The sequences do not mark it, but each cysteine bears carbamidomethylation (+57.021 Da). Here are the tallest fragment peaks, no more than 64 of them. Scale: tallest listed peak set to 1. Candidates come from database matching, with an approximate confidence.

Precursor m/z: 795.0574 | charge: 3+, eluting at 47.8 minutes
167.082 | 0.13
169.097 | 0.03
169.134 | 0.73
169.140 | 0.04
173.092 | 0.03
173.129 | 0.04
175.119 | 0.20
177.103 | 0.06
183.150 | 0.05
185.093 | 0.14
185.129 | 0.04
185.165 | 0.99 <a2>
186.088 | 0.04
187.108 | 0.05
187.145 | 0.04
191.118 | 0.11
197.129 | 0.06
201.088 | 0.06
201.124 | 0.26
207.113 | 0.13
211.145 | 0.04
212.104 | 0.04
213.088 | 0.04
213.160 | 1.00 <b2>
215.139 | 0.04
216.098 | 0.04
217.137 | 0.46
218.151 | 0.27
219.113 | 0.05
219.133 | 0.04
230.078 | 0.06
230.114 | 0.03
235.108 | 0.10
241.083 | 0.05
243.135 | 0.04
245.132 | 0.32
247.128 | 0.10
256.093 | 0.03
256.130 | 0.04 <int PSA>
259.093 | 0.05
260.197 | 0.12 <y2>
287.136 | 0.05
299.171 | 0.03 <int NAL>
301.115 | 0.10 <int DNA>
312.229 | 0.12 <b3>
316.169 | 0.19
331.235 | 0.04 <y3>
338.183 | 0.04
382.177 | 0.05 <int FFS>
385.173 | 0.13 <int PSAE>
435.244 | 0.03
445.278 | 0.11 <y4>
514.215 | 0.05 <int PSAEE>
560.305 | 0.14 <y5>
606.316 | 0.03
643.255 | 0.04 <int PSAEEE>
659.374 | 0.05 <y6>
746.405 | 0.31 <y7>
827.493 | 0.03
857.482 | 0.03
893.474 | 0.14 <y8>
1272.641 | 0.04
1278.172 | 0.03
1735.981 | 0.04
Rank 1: LVVPSAEEEMNSGFFSVDNALK
How sure: fairly confident
Intensity explained: 43%
Bonds covered: 9 of 21
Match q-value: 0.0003
Residues the ladder does not order: L1-V2, P4-F14, L21-K22

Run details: Organism of origin: Vibrio anguillarum. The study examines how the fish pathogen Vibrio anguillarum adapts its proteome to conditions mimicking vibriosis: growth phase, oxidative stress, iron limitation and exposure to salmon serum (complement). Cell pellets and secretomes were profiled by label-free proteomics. Proteolysis was carried out with trypsin. Recorded with HCD fragmentation (instrument: Q Exactive).